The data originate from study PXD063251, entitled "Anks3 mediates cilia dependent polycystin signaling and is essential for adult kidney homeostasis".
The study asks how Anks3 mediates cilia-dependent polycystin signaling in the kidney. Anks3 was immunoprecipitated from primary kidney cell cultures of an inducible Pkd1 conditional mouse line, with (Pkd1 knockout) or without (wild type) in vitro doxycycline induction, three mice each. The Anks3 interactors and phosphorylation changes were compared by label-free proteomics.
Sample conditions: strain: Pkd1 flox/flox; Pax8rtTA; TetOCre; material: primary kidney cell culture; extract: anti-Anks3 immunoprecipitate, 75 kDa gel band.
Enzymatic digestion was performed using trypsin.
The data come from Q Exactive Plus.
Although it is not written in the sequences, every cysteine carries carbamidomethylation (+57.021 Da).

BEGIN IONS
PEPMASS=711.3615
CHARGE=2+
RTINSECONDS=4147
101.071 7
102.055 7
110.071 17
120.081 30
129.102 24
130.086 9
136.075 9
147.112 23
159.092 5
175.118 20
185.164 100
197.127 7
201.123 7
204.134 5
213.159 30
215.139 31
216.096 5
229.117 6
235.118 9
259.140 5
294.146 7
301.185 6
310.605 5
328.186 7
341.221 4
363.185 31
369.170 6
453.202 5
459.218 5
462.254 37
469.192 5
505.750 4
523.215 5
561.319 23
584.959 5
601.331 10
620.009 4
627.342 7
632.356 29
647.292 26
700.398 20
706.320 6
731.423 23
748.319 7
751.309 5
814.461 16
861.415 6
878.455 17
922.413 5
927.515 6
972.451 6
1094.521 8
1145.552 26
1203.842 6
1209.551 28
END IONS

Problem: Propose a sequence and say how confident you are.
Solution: {"VLDSEM(ox)VAVVTDK": "firm"}

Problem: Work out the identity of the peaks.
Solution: 147.11 = y1 | 363.19 = y3 | 462.25 = y4 | 561.32 = y5 | 632.36 = y6 | 731.42 = y7 | 878.46 = y8 | 1094.52 = y10 | 1209.55 = y11 | 213.16 = b2 | 328.19 = b3 | 129.10 = y1-H2O | 130.09 = y1-NH3 | 814.46 = y8-CH4SO | 185.16 = a2 | 201.12 = internal VT | 229.12 = internal LD | 102.06 = Imm-E